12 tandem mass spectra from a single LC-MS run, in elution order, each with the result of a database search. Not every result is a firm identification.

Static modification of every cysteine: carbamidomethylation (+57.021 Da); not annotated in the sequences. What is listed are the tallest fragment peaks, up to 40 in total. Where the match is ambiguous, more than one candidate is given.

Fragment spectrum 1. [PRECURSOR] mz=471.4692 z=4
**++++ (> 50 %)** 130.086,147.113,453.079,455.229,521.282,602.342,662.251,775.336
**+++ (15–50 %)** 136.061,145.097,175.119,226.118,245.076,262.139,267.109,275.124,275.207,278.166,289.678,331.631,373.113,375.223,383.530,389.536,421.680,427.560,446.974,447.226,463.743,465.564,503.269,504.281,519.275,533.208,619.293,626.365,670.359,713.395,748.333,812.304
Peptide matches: {"VRRPS(ph)ESDKEDELDK": "80%", "VRRPSES(ph)DKEDELDK": "15%"}
The doubt is over which residue is modified.
Annotation, assuming the first: 130.086 [y1-NH3], 147.113 [y1], 262.139 [y2], 289.678 [b5-H3PO4 2+], 375.223 [y3], 446.974 [precursor-H3PO4 4+], 447.226 [precursor-H3PO4 4+ iso1], 455.229 [b8-H3PO4 2+], 519.275 [b9-H3PO4 2+], 619.293 [y5], 748.333 [y6]

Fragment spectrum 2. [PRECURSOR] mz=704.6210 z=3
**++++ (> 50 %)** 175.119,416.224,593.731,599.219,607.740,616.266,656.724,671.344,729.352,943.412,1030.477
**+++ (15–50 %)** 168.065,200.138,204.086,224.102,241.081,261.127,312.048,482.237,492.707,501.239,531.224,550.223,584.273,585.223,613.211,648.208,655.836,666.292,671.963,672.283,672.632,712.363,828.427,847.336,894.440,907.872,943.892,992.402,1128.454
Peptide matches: {"KASDDSNEHSDVIDS(ph)QER": "99%"}
Monoisotopic mass: 2110.8441 Da
Intensity explained: 52%
Backbone bonds with an ion: 7 of 17
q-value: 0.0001
Taxon: Macaca mulatta
Annotation: 175.119 [y1], 200.138 [b2], 492.707 [b9 2+], 501.239 [y4-H3PO4], 584.273 [y10-H3PO4 2+], 585.223 [b11-NH3 2+], 593.731 [b11 2+], 599.219 [y4], 616.266 [y5-H3PO4], 671.963 [precursor-H3PO4 3+], 729.352 [y6-H3PO4], 828.427 [y7-H3PO4], 847.336 [b8], 907.872 [y16-H3PO4 2+], 943.412 [y17-H3PO4 2+], 992.402 [y17 2+], 1030.477 [y9-H3PO4], 1128.454 [y9]

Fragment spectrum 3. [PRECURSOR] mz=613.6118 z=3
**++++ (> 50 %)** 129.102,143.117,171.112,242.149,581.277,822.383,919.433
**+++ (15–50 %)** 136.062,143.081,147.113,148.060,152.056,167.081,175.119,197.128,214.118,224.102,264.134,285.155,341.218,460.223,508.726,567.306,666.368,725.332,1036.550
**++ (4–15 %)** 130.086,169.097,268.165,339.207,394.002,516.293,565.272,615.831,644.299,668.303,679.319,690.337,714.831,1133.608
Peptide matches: {"VAAAAAGSGPS(ph)PPGSPGHDR": "55%", "VAAAAAGS(ph)GPSPPGSPGHDR": "40%"}
The doubt is over which residue is modified.
Taxon: Macaca mulatta
Annotation, assuming the first: 143.081 [internal AA], 143.117 [a2], 171.112 [b2], 175.119 [y1], 214.118 [internal AAA], 242.149 [b3], 285.155 [internal AAAA], 460.223 [y9 2+], 581.277 [y5], 668.303 [y6], 679.319 [y15-H3PO4 2+], 714.831 [y16-H3PO4 2+], 725.332 [y7], 822.383 [y8], 919.433 [y9]

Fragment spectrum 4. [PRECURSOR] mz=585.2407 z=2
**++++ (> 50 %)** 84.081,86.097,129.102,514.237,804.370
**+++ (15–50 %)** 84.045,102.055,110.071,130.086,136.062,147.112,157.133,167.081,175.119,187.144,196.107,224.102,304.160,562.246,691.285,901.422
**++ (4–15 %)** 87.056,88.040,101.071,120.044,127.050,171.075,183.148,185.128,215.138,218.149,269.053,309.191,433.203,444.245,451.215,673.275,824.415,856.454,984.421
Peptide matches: {"TS(ph)PLEEEER": "90%", "T(ph)SPLEEEER": "5%"}
The doubt is over which residue is modified.
Monoisotopic mass: 1168.4649 Da
Intensity explained: 33%
Backbone bonds with an ion: 7 of 8
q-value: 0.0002
Taxon: Macaca mulatta
Annotation, assuming the first: 84.045 [Imm-E-H2O], 86.097 [Imm-L/I], 102.055 [Imm-E], 171.075 [b2-H3PO4], 175.119 [y1], 269.053 [b2], 304.160 [y2], 433.203 [y3], 451.215 [y7 2+], 562.246 [y4], 673.275 [y5-H2O], 691.285 [y5], 804.370 [y6], 901.422 [y7]

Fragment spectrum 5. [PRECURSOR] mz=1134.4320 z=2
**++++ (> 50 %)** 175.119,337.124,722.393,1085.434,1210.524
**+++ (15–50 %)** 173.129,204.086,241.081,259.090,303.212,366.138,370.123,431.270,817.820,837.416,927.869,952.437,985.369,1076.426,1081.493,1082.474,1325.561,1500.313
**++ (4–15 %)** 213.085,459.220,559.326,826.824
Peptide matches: {"SLDSDES(ph)EDEEDDYQQKR": "80%", "SLDS(ph)DESEDEEDDYQQKR": "20%"}
The doubt is over which residue is modified.
Taxon: Macaca mulatta
Annotation, assuming the first: 173.129 [a2], 175.119 [y1], 241.081 [internal EE-H2O], 259.090 [internal EE], 303.212 [y2], 431.270 [y3], 559.326 [y4], 722.393 [y5], 826.824 [y13-H3PO4 2+], 837.416 [y6], 927.869 [y15-H3PO4 2+], 952.437 [y7], 985.369 [y16-H3PO4 2+], 1081.493 [y8], 1085.434 [precursor-H3PO4 2+], 1210.524 [y9], 1325.561 [y10]

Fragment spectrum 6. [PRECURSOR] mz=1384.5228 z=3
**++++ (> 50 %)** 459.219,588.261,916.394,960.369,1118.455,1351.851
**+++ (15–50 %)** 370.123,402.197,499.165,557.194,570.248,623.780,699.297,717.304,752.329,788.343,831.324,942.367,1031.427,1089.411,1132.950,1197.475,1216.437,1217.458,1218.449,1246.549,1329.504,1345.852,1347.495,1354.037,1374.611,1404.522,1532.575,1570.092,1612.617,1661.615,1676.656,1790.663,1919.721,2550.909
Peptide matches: {"EEEEGEKEEEEGQEEEEEEEDEGAKSDQAEEGGS(ph)EK": "99%"}
Monoisotopic mass: 4150.5303 Da
Intensity explained: 83%
Backbone bonds with an ion: 13 of 35
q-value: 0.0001
Annotation: 370.123 [b3-H2O], 402.197 [y4-H3PO4], 459.219 [y5-H3PO4], 499.165 [b4-H2O], 557.194 [y5], 588.261 [y6-H3PO4], 623.780 [y12-H3PO4 2+], 717.304 [y7-H3PO4], 752.329 [y15-H3PO4 2+], 788.343 [y8-H3PO4], 831.324 [b7], 916.394 [y9-H3PO4], 942.367 [b8-H2O], 960.369 [b8], 1031.427 [y10-H3PO4], 1089.411 [b9], 1118.455 [y11-H3PO4], 1216.437 [y11], 1218.449 [b10], 1246.549 [y12-H3PO4], 1329.504 [b11-H2O], 1347.495 [b11], 1351.851 [precursor-H3PO4 3+], 1354.037 [y25-H3PO4 2+], 1374.611 [y14-H3PO4], 1404.522 [b12], 1532.575 [b13], 1661.615 [b14], 1790.663 [b15], 1919.721 [b16], 2550.909 [b21]

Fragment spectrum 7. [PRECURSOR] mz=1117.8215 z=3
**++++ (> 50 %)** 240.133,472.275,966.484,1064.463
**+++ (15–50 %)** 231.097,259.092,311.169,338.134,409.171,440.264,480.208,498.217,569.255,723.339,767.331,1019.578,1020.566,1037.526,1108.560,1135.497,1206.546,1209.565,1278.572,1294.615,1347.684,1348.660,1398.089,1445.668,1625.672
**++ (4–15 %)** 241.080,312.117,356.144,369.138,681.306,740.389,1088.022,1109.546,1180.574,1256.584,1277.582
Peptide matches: {"EEPAAAGSGAAS(ph)PSAAEKDEPAAAAPEAGAS(ph)PVEK": "70%", "EEPAAAGS(ph)GAASPSAAEKDEPAAAAPEAGAS(ph)PVEK": "15%", "something else": "15%"}
The doubt is over which residue is modified.
Taxon: Macaca mulatta
Annotation, assuming the first: 231.097 [a2], 240.133 [internal PAA], 241.080 [b2-H2O], 259.092 [b2], 311.169 [internal PAAA], 338.134 [b3-H2O], 356.144 [b3], 409.171 [b4-H2O], 472.275 [y4], 480.208 [b5-H2O], 498.217 [b5], 569.255 [b6], 723.339 [y15 2+], 740.389 [y8-H3PO4], 767.331 [y7], 966.484 [y10-H3PO4], 1037.526 [y11-H3PO4], 1064.463 [y10], 1088.022 [y23-H3PO4 2+], 1108.560 [y12-H3PO4], 1135.497 [y11], 1206.546 [y12], 1277.582 [y13], 1347.684 [y15-H3PO4], 1445.668 [y15]

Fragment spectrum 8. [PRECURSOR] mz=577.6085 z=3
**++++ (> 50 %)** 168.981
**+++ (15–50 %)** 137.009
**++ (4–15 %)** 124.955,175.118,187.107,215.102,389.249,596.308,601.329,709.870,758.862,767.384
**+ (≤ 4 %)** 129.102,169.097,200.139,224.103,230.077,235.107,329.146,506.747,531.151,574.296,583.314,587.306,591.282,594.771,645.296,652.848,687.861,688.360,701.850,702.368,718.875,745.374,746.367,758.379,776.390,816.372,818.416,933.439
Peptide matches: {"VDNLTYRTS(ph)PDTLR": "45%", "VDNLTYRT(ph)SPDTLR": "45%", "VDNLT(ph)YRTSPDTLR": "10%"}
The doubt is over which residue is modified.
Annotation, assuming the first: 175.118 [y1], 187.107 [a2], 215.102 [b2], 329.146 [b3], 389.249 [y3], 583.314 [y5-H2O], 594.771 [y9 2+], 596.308 [y10-H3PO4 2+], 601.329 [y5], 645.296 [y10 2+], 652.848 [y11-H3PO4 2+], 709.870 [y12-H3PO4 2+], 758.862 [y12 2+], 767.384 [y13-H3PO4 2+], 816.372 [y13 2+]

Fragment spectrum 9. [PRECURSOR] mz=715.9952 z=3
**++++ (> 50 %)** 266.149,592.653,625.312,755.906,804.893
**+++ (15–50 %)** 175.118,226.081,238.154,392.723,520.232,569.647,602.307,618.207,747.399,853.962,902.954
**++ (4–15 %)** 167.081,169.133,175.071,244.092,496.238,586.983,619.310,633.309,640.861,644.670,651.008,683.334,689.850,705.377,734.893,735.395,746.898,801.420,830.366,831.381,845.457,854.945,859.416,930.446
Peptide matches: {"SSS(ph)PVTELASRS(ph)PIRQDR": "80%", "SSS(ph)PVTELAS(ph)RSPIRQDR": "5%", "something else": "15%"}
The doubt is over which residue is modified.
Annotation, assuming the first: 175.071 [b2], 175.118 [y1], 244.092 [b3-H3PO4], 392.723 [y6 2+], 602.307 [y15 3+], 633.309 [y10 2+], 640.861 [y11-H3PO4 2+], 683.334 [precursor-H3PO4 3+], 689.850 [y11 2+], 705.377 [y12-H3PO4 2+], 755.906 [y13-H3PO4 2+], 804.893 [y13 2+], 853.962 [y15-H3PO4 2+], 902.954 [y15 2+]

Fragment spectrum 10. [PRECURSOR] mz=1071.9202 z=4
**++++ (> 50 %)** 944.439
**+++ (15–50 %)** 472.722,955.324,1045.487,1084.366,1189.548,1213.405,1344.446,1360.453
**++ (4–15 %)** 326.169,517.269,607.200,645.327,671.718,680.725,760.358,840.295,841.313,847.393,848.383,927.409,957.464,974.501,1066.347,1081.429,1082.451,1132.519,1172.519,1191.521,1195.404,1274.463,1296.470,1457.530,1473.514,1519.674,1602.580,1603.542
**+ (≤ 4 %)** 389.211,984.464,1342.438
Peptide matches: {"DLHDDDEDEEMLETADGESM(ox)NTEESNQGSTPSDQQQNK": "75%", "DLHDDDEDEEM(ox)LETADGESMNTEESNQGSTPSDQQQNK": "15%"}
The doubt is over which residue is modified.
Taxon: Macaca mulatta
Annotation, assuming the first: 389.211 [y3], 472.722 [y8 2+], 517.269 [y4], 607.200 [b10 2+], 645.327 [y5], 760.358 [y6], 840.295 [b7], 847.393 [y7], 927.409 [y8-NH3], 944.439 [y8], 955.324 [b8], 1045.487 [y9], 1066.347 [b9-H2O], 1084.366 [b9], 1132.519 [y10], 1172.519 [y11-NH3], 1189.548 [y11], 1195.404 [b10-H2O], 1213.405 [b10], 1344.446 [b11], 1457.530 [b12]

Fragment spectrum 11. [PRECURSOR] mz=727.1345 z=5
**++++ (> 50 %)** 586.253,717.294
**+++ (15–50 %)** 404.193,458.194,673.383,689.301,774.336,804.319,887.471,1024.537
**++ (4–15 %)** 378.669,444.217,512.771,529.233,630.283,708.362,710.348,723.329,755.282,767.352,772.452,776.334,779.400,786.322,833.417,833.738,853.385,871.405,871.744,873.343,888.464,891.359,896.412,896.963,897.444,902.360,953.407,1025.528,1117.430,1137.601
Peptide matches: {"RGEDAGMSSEDDGLPRS(ph)PPEMSLLHDVGPGTTIK": "65%", "RGEDAGMSSEDDGLPRSPPEMS(ph)LLHDVGPGTTIK": "15%", "RGEDAGMSS(ph)EDDGLPRSPPEMSLLHDVGPGTTIK": "10%"}
The doubt is over which residue is modified.
Annotation, assuming the first: 458.194 [b4], 512.771 [y10 2+], 529.233 [b5], 586.253 [b6], 673.383 [y7], 689.301 [a7], 717.294 [b7], 772.452 [y8], 776.334 [a8], 786.322 [b8-H2O], 804.319 [b8], 871.405 [y24 3+], 871.744 [y24 3+ iso1], 873.343 [b9-H2O], 887.471 [y9], 891.359 [b9], 1024.537 [y10], 1117.430 [b11-H2O], 1137.601 [y11]

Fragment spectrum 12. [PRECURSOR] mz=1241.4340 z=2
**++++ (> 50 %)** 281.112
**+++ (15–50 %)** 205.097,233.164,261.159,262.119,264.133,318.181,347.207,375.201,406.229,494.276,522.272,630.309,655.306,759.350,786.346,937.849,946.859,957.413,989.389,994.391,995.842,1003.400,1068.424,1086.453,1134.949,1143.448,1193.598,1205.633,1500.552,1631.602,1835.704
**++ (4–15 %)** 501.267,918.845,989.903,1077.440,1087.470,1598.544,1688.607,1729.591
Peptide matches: {"DEKKEES(ph)EES(ph)DDDMGFGLFD": "99%"}
Monoisotopic mass: 2480.8492 Da
Intensity explained: 42%
Backbone bonds with an ion: 6 of 19
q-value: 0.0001
Annotation: 262.119 [internal GFG], 281.112 [y2], 318.181 [internal FGL], 375.201 [internal GFGL], 501.267 [b4], 630.309 [b5], 655.306 [y6], 759.350 [b6], 786.346 [y7], 957.413 [b8-H3PO4], 995.842 [b17-H3PO4 2+], 1086.453 [b9-H3PO4], 1598.544 [b13-H3PO4]

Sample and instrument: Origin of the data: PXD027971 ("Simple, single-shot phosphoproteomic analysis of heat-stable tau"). Species in the dataset: Macaca mulatta and Rattus norvegicus. The study develops an antibody-free, single-shot LC-MS/MS method to profile phosphorylation across the whole heat-stable tau protein, first in young versus aged rat frontal cortex and then in rhesus macaque prefrontal cortex. Macaques of different ages, young (<18 years) and aged (>18 years), including an aged animal with known low tau phosphorylation, were analysed. Each sample was run as total lysate and after TiO2 phosphopeptide enrichment, using either DTT or TCEP reduction. Experimental condition: material: dorsolateral prefrontal cortex; time: 7 years of age; age group: young; extract: heat-stable fraction, TiO2 phosphopeptide enrichment. Digestion: trypsin. The peptides were measured on Q Exactive.